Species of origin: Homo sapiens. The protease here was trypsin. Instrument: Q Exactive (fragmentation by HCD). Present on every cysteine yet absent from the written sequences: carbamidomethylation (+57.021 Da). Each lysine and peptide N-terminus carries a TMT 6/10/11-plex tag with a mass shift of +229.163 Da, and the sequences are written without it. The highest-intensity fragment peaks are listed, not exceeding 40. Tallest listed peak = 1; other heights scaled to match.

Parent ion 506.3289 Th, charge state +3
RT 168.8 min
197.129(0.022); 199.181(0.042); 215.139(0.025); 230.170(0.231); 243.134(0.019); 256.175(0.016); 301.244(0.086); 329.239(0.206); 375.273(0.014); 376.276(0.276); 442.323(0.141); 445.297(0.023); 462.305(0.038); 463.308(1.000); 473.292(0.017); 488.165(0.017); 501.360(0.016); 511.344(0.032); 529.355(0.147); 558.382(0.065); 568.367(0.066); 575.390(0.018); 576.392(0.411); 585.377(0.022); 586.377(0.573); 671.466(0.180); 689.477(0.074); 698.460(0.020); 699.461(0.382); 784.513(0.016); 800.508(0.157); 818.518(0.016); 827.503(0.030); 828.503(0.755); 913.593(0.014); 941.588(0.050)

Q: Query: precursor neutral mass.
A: 1515.965 Da, found by subtracting 1.00728 from the m/z and multiplying the difference by 3.

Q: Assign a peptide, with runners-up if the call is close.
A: VLSGLEILSK
Confidence: firm

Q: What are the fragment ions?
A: 376.276 y1, 463.308 y2, 576.392 y3, 689.477 y4, 818.518 y5, 329.239 b1, 442.323 b2, 529.355 b3, 586.377 b4, 699.461 b5, 828.503 b6, 941.588 b7, 445.297 y2-H2O, 558.382 y3-H2O, 671.466 y4-H2O, 800.508 y5-H2O, 913.593 y6-H2O, 511.344 b3-H2O, 568.367 b4-H2O, 301.244 a1, 501.360 a3, 215.139 internal-LE-CO, 243.134 internal-LE, 230.170 tag ion

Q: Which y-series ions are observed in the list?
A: y1, y2, y3, y4 and y5.

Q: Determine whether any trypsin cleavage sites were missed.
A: None present.

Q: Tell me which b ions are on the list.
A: b1, b2, b3, b4, b5, b6 and b7.

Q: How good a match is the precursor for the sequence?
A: We calculate m/z 506.3287, so the error is +0.5 ppm.